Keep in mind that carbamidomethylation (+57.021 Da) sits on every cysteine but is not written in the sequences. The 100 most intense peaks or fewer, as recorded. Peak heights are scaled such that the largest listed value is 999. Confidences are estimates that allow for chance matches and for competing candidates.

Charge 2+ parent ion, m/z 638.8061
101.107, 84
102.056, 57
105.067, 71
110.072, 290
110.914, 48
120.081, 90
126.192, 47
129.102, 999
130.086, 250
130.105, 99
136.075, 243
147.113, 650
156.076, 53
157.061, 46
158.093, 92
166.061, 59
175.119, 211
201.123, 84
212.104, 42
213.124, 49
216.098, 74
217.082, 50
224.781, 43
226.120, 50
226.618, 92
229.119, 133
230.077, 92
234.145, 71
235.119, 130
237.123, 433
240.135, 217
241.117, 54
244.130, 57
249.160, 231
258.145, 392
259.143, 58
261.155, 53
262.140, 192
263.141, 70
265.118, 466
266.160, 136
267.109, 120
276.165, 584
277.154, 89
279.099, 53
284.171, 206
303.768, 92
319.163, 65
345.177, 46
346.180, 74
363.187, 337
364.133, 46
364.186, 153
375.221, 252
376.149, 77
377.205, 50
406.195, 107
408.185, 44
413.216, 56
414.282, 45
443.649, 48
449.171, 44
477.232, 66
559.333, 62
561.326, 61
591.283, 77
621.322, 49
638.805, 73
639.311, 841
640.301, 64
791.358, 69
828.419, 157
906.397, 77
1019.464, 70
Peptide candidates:
- KELDEANASGDK (99%)
Modifications: none | Intensity explained: 35% | Taxon: Drosophila melanogaster | Observed mass: 1275.598 Da
Interpreted peaks: 101.107 (a(1)), 102.056 (imm E), 129.102 (y(1)-H2O), 130.086 (y(1)-NH3), 130.105 (y(1)-H2O M+1), 147.113 (y(1)), 216.098 (int. ASG), 240.135 (b(2)-H2O), 241.117 (b(2)-NH3), 244.130 (y(2)-H2O), 258.145 (b(2)), 262.140 (y(2)), 263.141 (y(2) M+1), 319.163 (y(3)), 406.195 (y(4)), 477.232 (y(5)), 591.283 (y(6)), 638.805 (precursor++), 791.358 (y(8)), 906.397 (y(9)), 1019.464 (y(10))

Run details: The biological material was derived from Drosophila melanogaster. Sample details: extract: affinity pull-down. Enzyme: trypsin. Note that the data were acquired on Q Exactive with HCD fragmentation.